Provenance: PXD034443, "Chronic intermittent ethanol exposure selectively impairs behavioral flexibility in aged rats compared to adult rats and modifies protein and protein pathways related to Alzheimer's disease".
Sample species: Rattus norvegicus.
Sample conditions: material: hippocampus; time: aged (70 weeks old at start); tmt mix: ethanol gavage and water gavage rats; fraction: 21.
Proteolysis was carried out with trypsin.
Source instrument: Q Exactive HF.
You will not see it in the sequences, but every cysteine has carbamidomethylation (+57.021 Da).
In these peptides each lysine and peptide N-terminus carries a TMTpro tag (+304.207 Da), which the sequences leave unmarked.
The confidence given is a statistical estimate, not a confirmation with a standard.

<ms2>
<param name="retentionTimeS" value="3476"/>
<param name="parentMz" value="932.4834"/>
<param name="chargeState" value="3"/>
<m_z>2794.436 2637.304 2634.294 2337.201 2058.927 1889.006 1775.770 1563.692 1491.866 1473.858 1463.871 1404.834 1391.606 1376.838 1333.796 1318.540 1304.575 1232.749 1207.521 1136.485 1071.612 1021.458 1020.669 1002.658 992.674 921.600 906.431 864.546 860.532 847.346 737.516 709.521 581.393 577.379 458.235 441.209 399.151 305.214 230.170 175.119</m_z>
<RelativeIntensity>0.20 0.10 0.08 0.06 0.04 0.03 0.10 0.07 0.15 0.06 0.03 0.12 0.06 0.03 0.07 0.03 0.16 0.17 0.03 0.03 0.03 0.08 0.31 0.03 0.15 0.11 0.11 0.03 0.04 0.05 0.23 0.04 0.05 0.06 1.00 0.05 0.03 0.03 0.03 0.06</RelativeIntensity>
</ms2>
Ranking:
1. KPSVPDTASPADDSFVDPGER: confident
Modified residues: only the fixed ones
Elemental formula: C109[13C]14H193N27[15N]4O42
Theoretical neutral mass: 2794.4270 Da
Matched intensity: 81%
Bonds covered: 13 of 20
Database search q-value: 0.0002
From protein: Cytoplasmic protein (Nck1, A0A9K3Y859)
Protein positions: 83-103
Organism: Rattus norvegicus
Residues the ladder does not order: P2-S3, P5-D6, S14-D17, P18-E20
Fragment matches: y4+ = 458.235; b4+ = 1020.669; b1+ = 737.516; b6+ = 1232.749; y12+ = 1304.575; a4+ = 992.674; b9+ = 1491.866; b8+ = 1404.834; y8+ = 906.431; b3+ = 921.600; y17+ = 1775.770; y9+ = 1021.458; b7+ = 1333.796; y15+ = 1563.692; y13+ = 1391.606; b9-H2O+ = 1473.858; y1+ = 175.119; y4-NH3+ = 441.209; y20+ = 2058.927; a1+ = 709.521; a9+ = 1463.871; y11+ = 1207.521; a8+ = 1376.838; b4-H2O+ = 1002.658; whole tag = 305.214; internal PADD = 399.151; y10+ = 1136.485